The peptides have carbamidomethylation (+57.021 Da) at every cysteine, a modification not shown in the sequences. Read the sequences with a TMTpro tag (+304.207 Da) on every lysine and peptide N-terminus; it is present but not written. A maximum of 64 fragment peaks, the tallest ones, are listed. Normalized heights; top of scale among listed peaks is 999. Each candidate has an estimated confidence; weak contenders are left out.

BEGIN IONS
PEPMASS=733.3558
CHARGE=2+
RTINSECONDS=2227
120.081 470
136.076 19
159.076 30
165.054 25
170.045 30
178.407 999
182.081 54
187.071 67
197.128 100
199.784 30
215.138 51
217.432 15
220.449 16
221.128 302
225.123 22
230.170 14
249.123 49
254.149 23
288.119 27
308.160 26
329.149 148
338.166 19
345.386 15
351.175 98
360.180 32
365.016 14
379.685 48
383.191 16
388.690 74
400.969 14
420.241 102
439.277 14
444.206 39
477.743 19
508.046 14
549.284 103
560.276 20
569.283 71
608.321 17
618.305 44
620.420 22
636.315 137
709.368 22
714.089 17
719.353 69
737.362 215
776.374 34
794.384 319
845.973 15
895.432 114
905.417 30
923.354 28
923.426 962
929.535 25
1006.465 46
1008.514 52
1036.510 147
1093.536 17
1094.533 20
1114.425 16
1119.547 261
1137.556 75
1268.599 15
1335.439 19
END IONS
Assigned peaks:
m/z 182.081: y1
m/z 329.149: y2
m/z 420.241: b1
m/z 549.284: b2
m/z 636.315: b3
m/z 737.362: b4
m/z 794.384: b5
m/z 923.426: b6
m/z 1036.510: b7
m/z 1137.556: b8
m/z 618.305: b3-H2O
m/z 719.353: b4-H2O
m/z 776.374: b5-H2O
m/z 905.417: b6-H2O
m/z 1119.547: b8-H2O
m/z 608.321: a3
m/z 709.368: a4
m/z 895.432: a6
m/z 1008.514: a7
m/z 159.076: int(TG)
m/z 187.071: int(GE)
m/z 197.128: int(IT-H2O)
m/z 215.138: int(IT)
m/z 221.128: int(TF-CO)
m/z 249.123: int(TF)
m/z 288.119: int(TGE)
m/z 120.081: imm F
m/z 136.076: imm Y
Ranked matches:
#1 DESTGEITFY, near certain, 99%
Calculated mass: 1464.6945 Da; Mass error: +1.7 ppm; Explained intensity: 67%; From protein: Probable phospholipid-transporting ATPase IIA (ATP9A, O75110); Residues: 557-566; Precursor neutral mass: 1464.697 Da

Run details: Source species: Homo sapiens. The proteins were cleaved with trypsin. Acquisition details: instrument Orbitrap Fusion Lumos, fragmentation HCD.